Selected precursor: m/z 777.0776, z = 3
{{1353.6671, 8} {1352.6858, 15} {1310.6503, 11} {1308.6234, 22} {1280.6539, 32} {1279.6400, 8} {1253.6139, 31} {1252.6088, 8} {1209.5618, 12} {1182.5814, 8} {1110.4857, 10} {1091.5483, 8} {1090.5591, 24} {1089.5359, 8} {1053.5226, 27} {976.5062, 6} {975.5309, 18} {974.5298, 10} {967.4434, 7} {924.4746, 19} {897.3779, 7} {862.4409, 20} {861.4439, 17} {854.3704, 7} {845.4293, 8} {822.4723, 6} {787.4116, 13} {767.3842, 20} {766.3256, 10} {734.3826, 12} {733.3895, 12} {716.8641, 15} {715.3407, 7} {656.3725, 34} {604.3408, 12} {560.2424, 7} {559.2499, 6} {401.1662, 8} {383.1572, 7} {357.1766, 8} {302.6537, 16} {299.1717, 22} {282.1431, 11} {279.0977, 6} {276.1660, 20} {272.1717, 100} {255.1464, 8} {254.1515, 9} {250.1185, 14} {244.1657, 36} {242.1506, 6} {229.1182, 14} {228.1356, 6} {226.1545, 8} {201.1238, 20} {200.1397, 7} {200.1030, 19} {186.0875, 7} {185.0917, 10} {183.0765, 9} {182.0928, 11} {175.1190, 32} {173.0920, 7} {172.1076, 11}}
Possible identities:
- VEGQLLEKPPGQPNGPPTVDTR	highly likely
PTMs: none | Molecular formula: C101H165N29O34 | Error: +1.5 ppm | Explained intensity: 16% | Backbone bonds with an ion: 6 of 21 | Precursor neutral mass: 2328.211 Da | Order taken from the database: V1-E2, G3-L6, E7-K8, P9-Q12, P13-D20
Explained peaks: 175.1190 y1, 1053.5226 y10, 201.1238 a2, 276.1660 y2, 861.4439 b17-NH3²⁺, 716.8641 y14²⁺, 229.1182 b2, 845.4293 y16²⁺

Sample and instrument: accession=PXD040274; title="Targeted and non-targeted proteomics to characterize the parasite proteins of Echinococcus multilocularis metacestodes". Source organism: Echinococcus multilocularis. Vesicle tissue lysed in 8 M urea, reduced, alkylated, short SDS-PAGE, lane cut into five slices, in-gel trypsin digestion; nanoLC C18 40-min gradient on Q Exactive, data-dependent top-10 label-free acquisition. Sample conditions: material: metacestode vesicle tissue; method: nanoLC C18, Q Exactive, data-dependent label-free. Proteins were proteolysed with trypsin. The peptide ions were fragmented by HCD.